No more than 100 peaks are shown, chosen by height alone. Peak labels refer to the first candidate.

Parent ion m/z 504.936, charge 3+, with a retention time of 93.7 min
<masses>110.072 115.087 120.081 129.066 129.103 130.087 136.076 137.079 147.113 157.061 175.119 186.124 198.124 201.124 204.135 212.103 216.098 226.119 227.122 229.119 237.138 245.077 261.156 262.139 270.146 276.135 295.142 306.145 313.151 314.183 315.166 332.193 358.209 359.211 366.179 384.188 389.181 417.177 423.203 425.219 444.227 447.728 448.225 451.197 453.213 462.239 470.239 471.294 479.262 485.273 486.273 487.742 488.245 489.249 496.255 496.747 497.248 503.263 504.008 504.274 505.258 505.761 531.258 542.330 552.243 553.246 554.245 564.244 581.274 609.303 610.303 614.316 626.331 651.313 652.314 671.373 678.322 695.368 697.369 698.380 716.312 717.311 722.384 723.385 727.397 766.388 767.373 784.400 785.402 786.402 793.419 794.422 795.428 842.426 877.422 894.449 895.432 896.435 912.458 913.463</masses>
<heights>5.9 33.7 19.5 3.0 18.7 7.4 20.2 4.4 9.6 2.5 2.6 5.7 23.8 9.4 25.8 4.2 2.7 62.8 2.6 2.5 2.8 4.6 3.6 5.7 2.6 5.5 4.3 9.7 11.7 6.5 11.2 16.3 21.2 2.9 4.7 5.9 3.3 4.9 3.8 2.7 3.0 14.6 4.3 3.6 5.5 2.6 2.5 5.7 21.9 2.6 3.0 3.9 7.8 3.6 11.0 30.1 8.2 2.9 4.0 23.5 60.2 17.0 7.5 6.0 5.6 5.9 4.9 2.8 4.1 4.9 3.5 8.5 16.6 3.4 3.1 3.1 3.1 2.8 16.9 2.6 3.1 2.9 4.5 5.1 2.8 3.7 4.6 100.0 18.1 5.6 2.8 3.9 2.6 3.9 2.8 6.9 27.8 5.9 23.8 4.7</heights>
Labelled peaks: 129.103 y1-H2O, 130.087 y1-NH3, 147.113 y1, 261.156 y2, 358.209 y3, 359.211 y3 13C, 462.239 y12^3, 471.294 y4, 485.273 b4, 542.330 y5, 614.316 b5, 671.373 y6, 727.397 b6, 842.426 b7
Proposed peptides:
- KLQDEIDEALPNK (90%)
Modifications: none; Calculated mass: 1511.7831 Da; Explained intensity: 10%; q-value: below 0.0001; Taxon: Mus musculus

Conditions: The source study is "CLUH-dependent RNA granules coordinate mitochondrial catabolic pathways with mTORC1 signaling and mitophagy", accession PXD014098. Organism(s): Mus musculus. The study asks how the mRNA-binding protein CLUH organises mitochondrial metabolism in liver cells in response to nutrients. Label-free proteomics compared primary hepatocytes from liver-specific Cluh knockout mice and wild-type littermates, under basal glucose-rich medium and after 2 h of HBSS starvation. Sample details: material: primary hepatocytes; genotype: liver-specific Cluh knockout. The digesting enzyme was trypsin. Instrument and fragmentation method: Q Exactive, HCD.